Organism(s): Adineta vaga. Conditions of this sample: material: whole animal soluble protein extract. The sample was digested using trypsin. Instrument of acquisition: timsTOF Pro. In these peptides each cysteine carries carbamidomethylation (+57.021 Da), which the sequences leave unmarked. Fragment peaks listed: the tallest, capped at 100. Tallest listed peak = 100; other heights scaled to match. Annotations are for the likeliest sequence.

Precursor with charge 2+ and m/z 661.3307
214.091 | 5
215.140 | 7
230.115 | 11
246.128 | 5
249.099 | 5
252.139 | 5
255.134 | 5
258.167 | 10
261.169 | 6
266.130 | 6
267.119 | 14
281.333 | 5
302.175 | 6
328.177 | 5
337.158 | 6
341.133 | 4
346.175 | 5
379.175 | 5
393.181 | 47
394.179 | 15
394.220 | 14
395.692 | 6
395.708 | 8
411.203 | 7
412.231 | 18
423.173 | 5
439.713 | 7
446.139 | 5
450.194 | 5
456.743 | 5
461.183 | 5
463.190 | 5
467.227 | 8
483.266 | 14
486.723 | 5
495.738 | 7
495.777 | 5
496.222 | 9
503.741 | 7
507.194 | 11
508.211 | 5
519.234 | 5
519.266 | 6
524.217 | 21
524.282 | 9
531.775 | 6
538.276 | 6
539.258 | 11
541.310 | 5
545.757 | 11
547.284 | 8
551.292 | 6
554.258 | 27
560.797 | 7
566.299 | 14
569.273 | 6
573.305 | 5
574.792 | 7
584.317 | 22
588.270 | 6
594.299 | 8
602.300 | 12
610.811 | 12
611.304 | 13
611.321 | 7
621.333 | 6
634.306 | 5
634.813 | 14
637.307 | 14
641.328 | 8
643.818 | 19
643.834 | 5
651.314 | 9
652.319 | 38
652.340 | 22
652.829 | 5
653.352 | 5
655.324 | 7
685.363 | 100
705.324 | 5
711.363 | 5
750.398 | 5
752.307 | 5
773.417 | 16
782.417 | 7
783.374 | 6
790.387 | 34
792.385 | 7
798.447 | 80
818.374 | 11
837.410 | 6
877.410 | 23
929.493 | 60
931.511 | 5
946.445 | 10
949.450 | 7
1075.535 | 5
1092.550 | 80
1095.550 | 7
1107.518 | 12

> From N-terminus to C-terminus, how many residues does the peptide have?
Peptide length = 11 residues.

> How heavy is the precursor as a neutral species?
In daltons, 1320.647, from (m/z − 1.00728) × 2.

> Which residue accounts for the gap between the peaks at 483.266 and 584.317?
They sit 101.051 apart, and that matches threonine (T) (residue mass 101.048).

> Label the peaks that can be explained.
- 685.363: y6
- 798.447: y7
- 1092.550: y9
- 929.493: y8
- 393.181: b3
- 652.319: p-H2O++
- 584.317: y5
- 524.217: b4
- 412.231: y3
- 394.220: y3-H2O
- 637.307: b5
- 566.299: y5-H2O
- 483.266: y4
- 602.300: y10-NH3++
- 610.811: y10++
- 230.115: b2
- 507.194: b4-NH3
- 496.222: a4
- 215.140: IT internal
- 411.203: TTAH internal
- 588.270: b10++
- 538.276: y9-NH3++
- 423.173: QYM internal
- 1075.535: y9-NH3
- 652.829: p-NH3++

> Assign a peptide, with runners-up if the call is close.
TQYMITTAHQK
Reliability: almost certain